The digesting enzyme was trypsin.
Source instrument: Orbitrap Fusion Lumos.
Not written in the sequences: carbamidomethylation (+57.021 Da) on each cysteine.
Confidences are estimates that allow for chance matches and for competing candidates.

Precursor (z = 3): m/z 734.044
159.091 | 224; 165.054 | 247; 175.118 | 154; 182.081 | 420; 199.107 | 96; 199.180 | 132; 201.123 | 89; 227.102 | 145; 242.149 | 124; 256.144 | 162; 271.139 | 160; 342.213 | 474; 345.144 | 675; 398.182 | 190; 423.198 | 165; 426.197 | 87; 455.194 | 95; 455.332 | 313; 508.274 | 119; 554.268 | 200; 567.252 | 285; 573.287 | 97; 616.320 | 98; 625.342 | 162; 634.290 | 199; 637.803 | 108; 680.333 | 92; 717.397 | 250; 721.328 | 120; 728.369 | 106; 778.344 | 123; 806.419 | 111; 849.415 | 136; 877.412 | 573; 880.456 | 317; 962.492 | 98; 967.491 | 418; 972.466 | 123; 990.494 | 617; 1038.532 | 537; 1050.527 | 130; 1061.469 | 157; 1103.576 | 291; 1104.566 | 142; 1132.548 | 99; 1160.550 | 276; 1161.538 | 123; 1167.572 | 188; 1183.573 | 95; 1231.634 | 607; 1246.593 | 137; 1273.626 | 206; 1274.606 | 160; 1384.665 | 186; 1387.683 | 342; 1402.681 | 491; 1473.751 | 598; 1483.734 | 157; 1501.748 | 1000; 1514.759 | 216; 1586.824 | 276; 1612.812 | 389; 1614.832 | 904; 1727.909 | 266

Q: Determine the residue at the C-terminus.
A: Tyrosine, Y.

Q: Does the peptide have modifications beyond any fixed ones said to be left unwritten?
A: The answer is no.

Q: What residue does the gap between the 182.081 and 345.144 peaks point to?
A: Gap: 163.063 | Match: tyrosine (Y) | Residue mass: 163.063

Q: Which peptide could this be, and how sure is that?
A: VKNPWPNVDAHSGVLLQYY - 99%

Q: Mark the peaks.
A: {"immonium W": 159.091, "y1": 182.081, "b3": 342.213, "y2": 345.144, "internal NPW": 398.182, "internal VDAH": 423.198, "internal PNVD": 426.197, "y3-H2O": 455.194, "b5": 625.342, "internal PNVDAH": 634.290, "prec-NH3 3+": 728.369, "b9": 1050.527, "b13-H2O": 1384.665, "b13": 1402.681, "a14": 1473.751, "b14-H2O": 1483.734, "b14": 1501.748, "b15": 1614.832, "b16": 1727.909}

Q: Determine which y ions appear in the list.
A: y1 and y2.

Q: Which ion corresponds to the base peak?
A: m/z 1501.748: b14, the first 14 residues (VKNPWPNVDAHSGV), charge 1+.

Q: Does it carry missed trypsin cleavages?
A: Uncut after K2; total 1.

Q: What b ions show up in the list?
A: b3, b5, b9, b13, b14, b15 and b16.